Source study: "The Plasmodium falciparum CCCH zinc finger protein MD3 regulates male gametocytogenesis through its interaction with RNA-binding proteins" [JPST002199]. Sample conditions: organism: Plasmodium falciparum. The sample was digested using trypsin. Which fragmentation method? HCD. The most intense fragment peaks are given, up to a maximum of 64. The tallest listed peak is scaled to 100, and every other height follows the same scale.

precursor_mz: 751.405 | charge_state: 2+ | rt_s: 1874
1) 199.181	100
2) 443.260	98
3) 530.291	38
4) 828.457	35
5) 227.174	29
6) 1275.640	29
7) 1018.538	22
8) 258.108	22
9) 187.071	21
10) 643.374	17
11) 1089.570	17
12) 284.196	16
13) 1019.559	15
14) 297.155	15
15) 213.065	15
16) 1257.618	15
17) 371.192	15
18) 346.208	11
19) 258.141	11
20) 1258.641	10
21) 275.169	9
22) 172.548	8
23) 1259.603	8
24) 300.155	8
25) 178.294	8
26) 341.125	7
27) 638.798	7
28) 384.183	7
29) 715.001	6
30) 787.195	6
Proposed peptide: LIGEAW(kyn)GQLSPAQK [highly likely]
Formula: C67H108N18O21
Monoisotopic mass: 1500.7936 Da
Share of listed intensity explained: 84%
Cleavages seen: 10 of 13
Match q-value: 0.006
Peak identities: y2 at 275.17 | y3 at 346.21 | y4 at 443.26 | y5 at 530.29 | y6 at 643.37 | y8 at 828.46 | y9 at 1018.54 | y10 at 1089.57 | y12 at 1275.64 | b2 at 227.17 | b3 at 284.20 | y2-NH3 at 258.14 | y12-H2O at 1257.62 | a2 at 199.18 | internal GE at 187.07 | internal GEA at 258.11 | internal PAQ at 297.16 | internal IGE at 300.16 | internal IGEA at 371.19